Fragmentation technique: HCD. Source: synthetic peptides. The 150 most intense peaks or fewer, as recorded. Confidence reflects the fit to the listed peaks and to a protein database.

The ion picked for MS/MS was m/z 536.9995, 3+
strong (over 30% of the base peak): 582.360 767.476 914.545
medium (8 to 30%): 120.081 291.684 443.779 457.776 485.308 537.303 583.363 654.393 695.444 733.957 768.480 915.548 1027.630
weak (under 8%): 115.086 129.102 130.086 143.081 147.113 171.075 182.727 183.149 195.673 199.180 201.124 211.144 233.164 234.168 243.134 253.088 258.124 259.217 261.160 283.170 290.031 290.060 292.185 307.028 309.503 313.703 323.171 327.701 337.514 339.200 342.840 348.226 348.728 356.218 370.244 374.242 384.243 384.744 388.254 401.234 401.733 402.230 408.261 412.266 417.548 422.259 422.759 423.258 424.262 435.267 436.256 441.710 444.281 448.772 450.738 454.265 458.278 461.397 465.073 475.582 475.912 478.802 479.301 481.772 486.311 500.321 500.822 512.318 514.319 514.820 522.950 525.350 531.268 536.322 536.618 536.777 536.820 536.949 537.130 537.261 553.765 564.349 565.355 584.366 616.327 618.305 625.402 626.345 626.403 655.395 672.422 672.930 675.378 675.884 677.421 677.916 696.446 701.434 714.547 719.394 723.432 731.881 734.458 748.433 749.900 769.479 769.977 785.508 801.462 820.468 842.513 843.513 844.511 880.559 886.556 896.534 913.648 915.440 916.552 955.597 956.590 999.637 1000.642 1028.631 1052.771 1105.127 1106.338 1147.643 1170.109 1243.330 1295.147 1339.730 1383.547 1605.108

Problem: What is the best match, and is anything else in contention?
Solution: AAIRLELFLPPQLK 99%

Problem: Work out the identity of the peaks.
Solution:
a2: 115.09
immonium F: 120.08
y1-H2O: 129.10
y1-NH3: 130.09
b2: 143.08
y1: 147.11
int(LP-CO): 183.15
int(LP): 211.14
int(LF-CO): 233.16
int(LF-CO) isotope: 234.17
int(LE): 243.13
int(LF): 261.16
y5-NH3²⁺: 283.17
y5²⁺: 291.68
y5²⁺ isotope: 292.19
int(PPQ): 323.17
b6²⁺: 327.70
int(PQL): 339.20
y6²⁺: 348.23
y6²⁺ isotope: 348.73
int(LEL): 356.22
y3-H2O: 370.24
int(LFL): 374.24
b7²⁺: 384.24
b7²⁺ isotope: 384.74
y3: 388.25
b4: 412.27
int(LPPQ): 436.26
b8-H2O²⁺: 448.77
b8²⁺: 457.78
b8²⁺ isotope: 458.28
y4: 485.31
y4 isotope: 486.31
int(IRLE): 512.32
b9²⁺: 514.32
b9²⁺ isotope: 514.82
b5: 525.35
y5: 582.36
y5 isotope: 583.36
y5 2nd isotope: 584.37
b6: 654.39
b6 isotope: 655.40
y11²⁺: 677.42
y6: 695.44
y6 isotope: 696.45
b13-NH3²⁺: 723.43
y12²⁺: 733.96
y12²⁺ isotope: 734.46
b7: 767.48
b7 isotope: 768.48
b7 2nd isotope: 769.48
y7: 842.51
y7 isotope: 843.51
y7 2nd isotope: 844.51
a8: 886.56
b8-H2O: 896.53
b8: 914.55
b8 isotope: 915.55
b8 2nd isotope: 916.55
y8: 955.60
a9: 999.64
a9 isotope: 1000.64
b9: 1027.63
b9 isotope: 1028.63

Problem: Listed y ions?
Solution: y1, y3, y4, y5, y6, y7, y8, y11 and y12.

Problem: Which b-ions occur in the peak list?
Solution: b2, b4, b5, b6, b7, b8 and b9.

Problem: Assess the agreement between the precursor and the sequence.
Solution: The calculated m/z comes out at 536.9994, for an error of +0.2 ppm.